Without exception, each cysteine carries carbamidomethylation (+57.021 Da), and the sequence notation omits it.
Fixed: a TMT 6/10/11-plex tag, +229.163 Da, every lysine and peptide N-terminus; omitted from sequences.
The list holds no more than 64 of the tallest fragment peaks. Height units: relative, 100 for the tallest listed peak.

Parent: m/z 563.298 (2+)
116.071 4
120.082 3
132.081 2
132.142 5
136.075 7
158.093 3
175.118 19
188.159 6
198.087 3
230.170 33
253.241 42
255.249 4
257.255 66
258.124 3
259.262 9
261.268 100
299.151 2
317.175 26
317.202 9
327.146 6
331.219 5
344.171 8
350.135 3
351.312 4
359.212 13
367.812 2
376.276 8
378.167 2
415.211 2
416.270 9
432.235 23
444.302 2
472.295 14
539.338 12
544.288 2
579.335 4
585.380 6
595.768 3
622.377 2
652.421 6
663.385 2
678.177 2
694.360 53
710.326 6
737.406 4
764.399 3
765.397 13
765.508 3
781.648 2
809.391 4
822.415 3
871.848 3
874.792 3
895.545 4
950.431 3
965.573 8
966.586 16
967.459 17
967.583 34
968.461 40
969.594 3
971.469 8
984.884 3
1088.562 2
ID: SVYDAWR
Match confidence: 99%
Other possibilities: none found
Mods: only the fixed ones; Share of listed intensity explained: 28%; Measured neutral mass: 1124.581 Da
Fragment assignments: 694.360: b4 | 230.170: cleaved tag | 432.235: y3 | 175.118: y1 | 765.397: b5 | 416.270: b2 | 317.202: b1 | 344.171: y2-NH3 | 136.075: Imm-Y | 710.326: y5 | 579.335: b3 | 809.391: y6 | 737.406: a5 | 158.093: y1-NH3 | 350.135: YDA internal | 378.167: VYD internal | 415.211: y3-NH3

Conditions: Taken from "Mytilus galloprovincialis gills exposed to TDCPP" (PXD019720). Taxonomy: Mytilus galloprovincialis. Sample details: run type: fraction series; material: gills; mixed conditions: control, solvent control (acetone) and TDCPP 10 µg/L at 7 and 28 days; extract: high pH reversed-phase peptide fraction; fraction: fraction 5. Digested with trypsin. The instrument in this experiment was LTQ Orbitrap Elite.